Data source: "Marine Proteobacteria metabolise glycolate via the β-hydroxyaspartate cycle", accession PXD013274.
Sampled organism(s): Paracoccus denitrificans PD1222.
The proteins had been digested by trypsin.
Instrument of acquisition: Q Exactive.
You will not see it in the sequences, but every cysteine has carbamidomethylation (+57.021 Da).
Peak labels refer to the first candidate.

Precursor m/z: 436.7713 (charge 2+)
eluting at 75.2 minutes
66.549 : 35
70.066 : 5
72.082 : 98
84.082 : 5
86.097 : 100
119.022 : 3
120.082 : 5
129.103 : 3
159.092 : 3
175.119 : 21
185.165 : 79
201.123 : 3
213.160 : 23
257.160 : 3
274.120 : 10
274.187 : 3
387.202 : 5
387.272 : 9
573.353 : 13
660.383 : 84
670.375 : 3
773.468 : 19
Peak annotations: 175.12 is y1 +R; 274.19 is y2 +V; 387.27 is y3 +L; 573.35 is y4 +W; 660.38 is y5 +S; 773.47 is y6 +L; 213.16 is b2 +VL; 257.16 is y2-NH3; 185.17 is a2; 201.12 is internal LS; 274.12 is internal SW; 387.20 is internal LSW; 72.08 is imm. V; 86.10 is imm. L/I; 159.09 is imm. W
Top hit: VLSWLVR
How sure: confident, 99%
Monoisotopic mass: 871.5280 Da
Precursor error: +0.1 ppm
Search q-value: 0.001
Observed mass: 871.528 Da